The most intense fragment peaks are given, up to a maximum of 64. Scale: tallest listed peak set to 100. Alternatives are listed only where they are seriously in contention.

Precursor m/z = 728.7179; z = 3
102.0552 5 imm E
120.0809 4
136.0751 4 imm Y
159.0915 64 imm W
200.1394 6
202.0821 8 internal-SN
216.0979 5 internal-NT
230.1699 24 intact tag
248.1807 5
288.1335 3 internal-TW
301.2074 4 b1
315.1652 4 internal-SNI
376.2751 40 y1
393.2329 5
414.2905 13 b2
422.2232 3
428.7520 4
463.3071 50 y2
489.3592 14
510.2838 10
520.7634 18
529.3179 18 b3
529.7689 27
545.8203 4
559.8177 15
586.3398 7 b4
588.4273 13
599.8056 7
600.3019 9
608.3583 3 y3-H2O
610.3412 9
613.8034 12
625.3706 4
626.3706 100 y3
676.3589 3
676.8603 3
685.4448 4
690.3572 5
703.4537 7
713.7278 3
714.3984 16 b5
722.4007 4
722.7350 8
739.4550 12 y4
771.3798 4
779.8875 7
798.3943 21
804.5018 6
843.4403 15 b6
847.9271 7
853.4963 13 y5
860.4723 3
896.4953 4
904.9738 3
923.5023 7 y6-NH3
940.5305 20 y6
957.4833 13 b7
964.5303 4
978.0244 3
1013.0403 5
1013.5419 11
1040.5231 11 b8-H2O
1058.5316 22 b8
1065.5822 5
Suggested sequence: [TMT6plex]-AIDGQENTWSNIYSK[TMT6plex]
Conf.: high
PTMs: a TMT 6/10/11-plex tag on the N-terminus and a TMT 6/10/11-plex tag on K15 | Molecular formula: C91[13C]8H152N22[15N]2O31 | Calculated mass: 2183.1264 Da | Mass error: +2.5 ppm | Intensity explained: 63% | Taxon: Oceanidesulfovibrio marinus

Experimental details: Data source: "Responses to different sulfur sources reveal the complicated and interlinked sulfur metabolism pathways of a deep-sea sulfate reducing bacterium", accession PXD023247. Sample species: Oceanidesulfovibrio marinus. Proteins were digested with trypsin. The peptide ions were fragmented by HCD; the mass spectrometer was Q Exactive Plus.